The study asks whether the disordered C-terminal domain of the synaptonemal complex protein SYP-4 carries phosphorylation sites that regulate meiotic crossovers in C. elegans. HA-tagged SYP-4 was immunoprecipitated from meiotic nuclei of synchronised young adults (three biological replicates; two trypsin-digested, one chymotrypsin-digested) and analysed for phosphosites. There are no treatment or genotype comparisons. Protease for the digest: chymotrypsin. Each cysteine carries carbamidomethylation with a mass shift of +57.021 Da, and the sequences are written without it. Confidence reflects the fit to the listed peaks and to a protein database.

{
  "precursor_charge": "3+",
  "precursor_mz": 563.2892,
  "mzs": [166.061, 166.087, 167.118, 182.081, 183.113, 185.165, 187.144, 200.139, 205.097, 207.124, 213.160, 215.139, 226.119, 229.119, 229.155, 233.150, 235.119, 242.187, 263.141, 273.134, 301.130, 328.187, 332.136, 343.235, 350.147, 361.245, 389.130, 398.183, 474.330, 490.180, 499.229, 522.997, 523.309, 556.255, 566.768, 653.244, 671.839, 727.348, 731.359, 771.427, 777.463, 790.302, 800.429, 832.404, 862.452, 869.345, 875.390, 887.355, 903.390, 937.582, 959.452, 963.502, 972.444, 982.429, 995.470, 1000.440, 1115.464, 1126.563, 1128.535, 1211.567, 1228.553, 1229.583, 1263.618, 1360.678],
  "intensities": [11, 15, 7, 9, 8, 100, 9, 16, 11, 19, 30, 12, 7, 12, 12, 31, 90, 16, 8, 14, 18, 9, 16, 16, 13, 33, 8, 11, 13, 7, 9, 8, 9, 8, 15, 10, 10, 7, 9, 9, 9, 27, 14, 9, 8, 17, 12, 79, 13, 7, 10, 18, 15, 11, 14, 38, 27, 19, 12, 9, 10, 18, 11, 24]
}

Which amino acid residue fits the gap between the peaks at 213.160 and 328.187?
Between the peaks lies a gap of 115.027, matching aspartate (D), for which the residue mass is 115.027.

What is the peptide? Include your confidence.
VLDPHYTGSEDIKTI, 99%

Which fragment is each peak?
a2	185.165
b2	213.160
y2-H2O	215.139
y4-NH3++	229.155
y2	233.150
b3	328.187
y3-H2O	343.235
internal DPH	350.147
y3	361.245
internal GSED	389.130
internal PHY	398.183
y4	474.330
internal PHYT	499.229
internal PHYTG	556.255
y12-H2O++	671.839
y8	862.452
y9	963.502
y10	1126.563
y11	1263.618
y12	1360.678

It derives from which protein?
Ufm1-specific protease (odr-8, Q94218), residues 543 to 557.